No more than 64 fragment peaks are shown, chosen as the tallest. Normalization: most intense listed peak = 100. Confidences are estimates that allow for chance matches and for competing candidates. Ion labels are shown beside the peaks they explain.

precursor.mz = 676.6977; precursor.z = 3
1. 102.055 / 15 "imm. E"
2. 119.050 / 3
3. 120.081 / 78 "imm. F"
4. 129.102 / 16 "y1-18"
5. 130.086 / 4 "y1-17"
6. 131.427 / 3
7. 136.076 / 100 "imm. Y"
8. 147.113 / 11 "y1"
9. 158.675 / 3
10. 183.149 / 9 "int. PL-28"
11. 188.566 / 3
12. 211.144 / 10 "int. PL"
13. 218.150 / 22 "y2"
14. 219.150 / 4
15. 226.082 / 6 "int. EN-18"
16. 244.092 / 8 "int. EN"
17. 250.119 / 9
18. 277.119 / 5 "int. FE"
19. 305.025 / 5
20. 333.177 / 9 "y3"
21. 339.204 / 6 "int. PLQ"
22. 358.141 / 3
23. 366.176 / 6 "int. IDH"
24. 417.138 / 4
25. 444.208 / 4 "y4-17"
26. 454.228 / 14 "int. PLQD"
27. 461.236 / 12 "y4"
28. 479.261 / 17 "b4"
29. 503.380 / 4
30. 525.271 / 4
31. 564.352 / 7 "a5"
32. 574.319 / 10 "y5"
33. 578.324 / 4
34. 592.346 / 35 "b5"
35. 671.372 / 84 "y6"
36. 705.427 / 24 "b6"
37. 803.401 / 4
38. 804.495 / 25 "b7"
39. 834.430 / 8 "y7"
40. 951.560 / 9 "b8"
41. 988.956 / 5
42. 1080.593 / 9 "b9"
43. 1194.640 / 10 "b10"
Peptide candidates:
1) LIDHIIVFENYPLQDAK (prob. 99%)
Monoisotopic mass: 2027.0728 Da
Precursor error: -0.7 ppm
Cleavages seen: 13 of 16
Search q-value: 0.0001
Source protein: Surfactin synthase subunit 3 (srfAC, Q08787)
Position in protein: 348-364
Residues whose order the peaks leave open: L1-H4

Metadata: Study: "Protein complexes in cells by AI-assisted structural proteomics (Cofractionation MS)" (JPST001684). The sample originates from Bacillus subtilis subsp. subtilis str. 168. Conditions of this sample: strain: 168. Digestion was done with trypsin. Instrument for these spectra: Q Exactive.